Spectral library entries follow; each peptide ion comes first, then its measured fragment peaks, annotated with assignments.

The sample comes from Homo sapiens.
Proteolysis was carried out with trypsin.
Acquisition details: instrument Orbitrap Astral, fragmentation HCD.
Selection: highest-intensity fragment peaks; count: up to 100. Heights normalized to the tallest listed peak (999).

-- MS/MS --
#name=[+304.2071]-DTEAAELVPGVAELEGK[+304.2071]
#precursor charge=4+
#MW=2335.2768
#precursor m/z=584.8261
120.080;124 | 143.081;56 | 155.082;325 | 197.127;58 | 201.086;256 | 225.121;77 | 226.154;155 | 254.150;393 <int VPG> |
255.175;90 | 264.085;56 | 285.138;82 | 297.193;114 | 297.683;100 | 305.221;56 | 311.160;146 | 314.170;72 <int AEL> |
323.224;120 | 325.185;211 <int PGVA> | 337.123;69 | 337.185;66 | 344.203;104 | 353.218;87 <int VPGV> | 360.685;75 | 361.188;271 |
372.199;218 | 376.186;256 | 388.145;56 | 391.106;57 | 392.250;93 <a1+> | 402.244;62 | 404.302;59 | 406.212;67 |
410.210;56 | 426.232;74 | 426.918;106 | 451.320;168 <y1+> | 454.228;434 <int PGVAE> | 480.635;105 | 493.324;71 | 506.193;75 |
508.340;999 <y2+> | 518.268;157 | 519.253;237 | 521.291;132 <b2+> | 534.290;79 | 564.426;58 | 567.312;76 <int PGVAEL> | 580.369;57 |
597.372;78 | 599.617;111 | 602.348;455 <y9++> | 603.868;135 | 619.378;64 <y3-H2O+> | 620.375;65 | 637.383;646 <y3+> | 648.857;98 |
650.328;624 <b3+> | 651.879;238 <y10++> | 661.282;84 | 666.064;111 | 668.366;60 | 676.356;162 | 687.871;79 | 714.482;155 |
721.369;445 <b4+> | 721.899;99 | 731.838;102 | 734.354;78 | 735.954;184 | 750.465;242 <y4+> | 751.359;59 | 752.466;70 |
754.937;85 | 759.895;96 | 773.944;171 | 783.400;307 | 787.992;147 | 792.403;111 <b5+> | 796.340;177 | 843.911;106 |
848.417;79 | 862.474;101 <y5-NH3+> | 865.369;94 | 871.139;327 | 879.516;126 <y5+> | 885.446;64 | 889.452;62 | 891.108;169 |
900.424;108 | 921.448;677 <b6+> | 940.510;101 | 950.564;229 | 1006.529;56 | 1023.099;74 | 1034.531;209 <b7+> | 1046.481;60 |
1089.903;267 | 1106.634;56 <y8+> | 1233.679;68 | 1252.704;90
Est. probability: 0.99

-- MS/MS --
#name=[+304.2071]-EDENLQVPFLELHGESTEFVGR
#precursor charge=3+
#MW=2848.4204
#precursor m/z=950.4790
110.072;236 <H immonium> | 120.080;104 <F immonium> | 136.076;151 | 139.281;99 | 158.093;95 <y1-NH3+> | 167.070;81 | 183.112;80 | 197.103;65 |
197.128;136 | 199.070;72 | 200.138;98 | 217.134;214 | 230.170;114 | 265.125;68 | 302.702;69 | 316.146;81 |
318.129;131 <int EST> | 325.677;111 | 327.167;69 | 330.217;85 | 358.211;115 <int PFL> | 359.208;66 | 374.238;74 | 376.155;68 |
381.218;102 | 396.685;71 | 413.208;67 | 418.295;78 | 424.230;114 | 427.276;120 | 429.176;94 | 437.256;78 |
452.153;74 | 458.269;83 | 477.195;75 | 479.284;102 | 485.748;206 | 487.255;107 <int PFLE> | 488.264;104 | 490.324;81 |
495.267;85 | 514.295;132 | 533.706;114 | 540.317;69 | 549.279;236 <b2+> | 567.302;103 | 586.254;199 | 590.360;69 |
612.852;95 | 634.863;98 | 672.325;128 <y12-NH3++> | 678.328;298 <b3+> | 682.778;64 | 691.283;111 | 704.445;71 | 708.365;76 <y6+> |
750.504;67 | 792.366;999 <b4+> | 795.399;107 <y7+> | 806.471;64 | 817.316;90 | 828.374;88 | 844.313;91 | 859.424;263 <y15++> |
873.979;191 | 884.145;170 | 905.453;420 <b5+> | 911.387;85 | 922.479;244 | 924.439;88 <y8+> | 932.146;107 | 948.106;74 |
977.512;145 | 981.459;264 <y9+> | 1003.429;87 | 1032.507;71 | 1033.509;566 <b6+> | 1099.543;68 | 1111.511;114 | 1118.554;71 |
1119.524;226 | 1132.584;266 <b7+> | 1203.648;101 | 1229.698;76 | 1231.616;335 <y11+> | 1319.130;156 | 1331.144;169 | 1336.137;101 |
1360.645;186 <y12+> | 1361.643;199 <y12+ isotope> | 1424.285;116 | 1460.730;71 | 1486.719;68 | 1605.807;101 | 1621.801;448 | 1689.859;102 |
1701.860;96 | 1718.873;390 | 1719.848;198 | 1817.927;201
Est. probability: 0.99

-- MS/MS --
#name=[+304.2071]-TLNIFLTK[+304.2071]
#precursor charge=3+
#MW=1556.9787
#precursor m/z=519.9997
120.081;999 <F immonium> | 121.079;111 | 151.097;78 | 155.118;81 | 159.092;111 | 162.075;92 | 187.070;39 | 187.148;93 |
215.138;61 | 216.094;48 | 230.170;186 | 233.163;43 | 245.147;51 | 317.199;47 | 340.200;84 | 373.739;138 |
388.285;41 | 406.265;47 <b1+> | 420.245;56 | 451.318;423 <y1+> | 501.341;54 <b2-H2O+> | 513.993;302 <precursor-H2O+++> | 531.338;248 | 550.387;116 |
551.382;138 | 551.881;512 | 552.364;313 <y2+> | 554.329;45 | 562.355;348 | 562.392;66 | 578.319;276 | 581.358;86 |
589.983;273 | 596.843;246 | 598.384;135 | 607.410;45 | 632.388;482 | 633.390;801 <b3+> | 635.350;85 | 647.444;145 <y3-H2O+> |
649.385;54 | 651.904;549 | 653.381;86 | 654.895;172 | 665.460;410 <y3+> | 679.207;802 | 705.817;139 | 711.471;80 |
718.481;88 <a4+> | 720.402;51 | 736.186;269 | 738.866;186 | 745.752;102 | 746.474;643 <b4+> | 751.488;62 | 764.405;229 |
778.457;117 | 781.465;111 | 787.066;218 | 791.407;120 | 793.435;55 | 834.438;72 | 853.964;209 | 858.951;761 |
873.136;307 | 876.524;86 <b5-NH3+> | 893.550;285 <b5+> | 950.478;201 | 1006.654;230 | 1042.321;541 | 1090.563;344 | 1120.610;153 |
1186.041;257 | 1257.566;176
Est. probability: 0.99

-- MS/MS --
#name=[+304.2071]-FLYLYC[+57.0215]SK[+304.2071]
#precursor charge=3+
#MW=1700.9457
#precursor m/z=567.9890
118.062;118 | 136.075;989 <Y immonium> | 174.152;111 | 181.097;70 | 199.069;141 | 220.078;133 | 230.076;78 | 233.180;84 |
249.163;154 | 265.700;341 | 266.175;137 | 273.162;98 | 277.117;63 | 287.086;91 | 316.155;67 | 318.686;190 |
340.693;163 <y3-H2O++> | 349.194;125 | 349.223;215 | 357.729;263 | 364.717;179 | 371.206;123 | 383.212;48 | 412.217;75 |
434.255;85 | 437.218;108 | 451.317;339 <y1+> | 452.280;317 <b1+> | 513.306;102 | 538.352;517 <y2+> | 565.371;798 <b2+> | 579.583;133 |
580.636;160 | 589.366;202 | 597.853;315 | 605.390;400 | 616.364;128 | 626.424;147 | 633.329;91 | 635.371;257 |
664.722;295 | 664.751;589 | 673.879;397 | 679.382;147 | 698.376;557 <y3+> | 702.389;287 | 705.422;572 | 711.909;773 |
713.261;274 | 717.173;171 | 728.427;999 <b3+> | 733.958;174 | 740.460;99 | 791.513;163 | 808.525;63 | 841.511;883 <b4+> |
861.450;302 <y4+> | 872.075;387 | 878.435;66 | 881.404;248 | 889.459;308 | 892.703;922 | 895.461;106 | 909.824;325 |
921.343;506 | 950.539;192 | 1004.571;58 <b5+> | 1006.575;81 | 1091.610;67 | 1151.134;82 | 1154.766;327 | 1169.667;199 |
1172.267;344
Est. probability: 0.99